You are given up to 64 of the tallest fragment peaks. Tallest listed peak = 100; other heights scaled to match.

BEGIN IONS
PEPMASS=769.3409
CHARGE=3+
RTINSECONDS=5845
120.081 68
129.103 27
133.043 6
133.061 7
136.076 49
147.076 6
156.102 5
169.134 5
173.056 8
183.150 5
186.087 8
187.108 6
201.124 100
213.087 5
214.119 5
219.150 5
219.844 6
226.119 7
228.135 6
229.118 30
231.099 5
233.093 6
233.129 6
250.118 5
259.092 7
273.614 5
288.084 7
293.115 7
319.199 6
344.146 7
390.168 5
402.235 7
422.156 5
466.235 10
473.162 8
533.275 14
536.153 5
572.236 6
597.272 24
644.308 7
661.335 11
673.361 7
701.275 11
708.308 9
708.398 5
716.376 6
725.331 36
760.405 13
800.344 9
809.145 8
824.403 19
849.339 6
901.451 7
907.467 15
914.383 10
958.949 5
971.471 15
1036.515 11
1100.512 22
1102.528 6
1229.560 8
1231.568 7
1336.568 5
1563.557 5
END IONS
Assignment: DIDGDGQVNYEEFVQMM[+15.9949]TAK
Assignment confidence: 95%
Modified residues: oxidation on M17; Molecular formula: C97H148N24O37S2; Theoretical neutral mass: 2304.9879 Da; Precursor mass error: +5.6 ppm; Explained intensity: 76%; Bond coverage: 13 of 19; Precursor neutral mass: 2305.001 Da
Assigned peaks: y3 (319.199), y4 (466.235), y5 (597.272), y6 (725.331), y7 (824.403), y8 (971.471), y9 (1100.512), y10 (1229.560), b2 (229.118), b3 (344.146), b7 (701.275), b8 (800.344), b9 (914.383), y1-H2O (129.103), y4-CH4SO (402.235), y5-CH4SO (533.275), y6-CH4SO (661.335), y6-NH3 (708.308), y7-CH4SO (760.405), y8-CH4SO (907.467), y9-CH4SO (1036.515), a2 (201.124), int(DG) (173.056), int(GQ) (186.087), int(VN) (214.119), int(QV) (228.135), int(EE-CO) (231.099), int(EE) (259.092), int(DGD) (288.084), int(YE) (293.115), int(YEE) (422.156), Imm-F (120.081), Imm-Y (136.076)

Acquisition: Enzymatic digestion was performed using Asp-N. Precursors were fragmented using HCD; instrument: Orbitrap Exploris 480.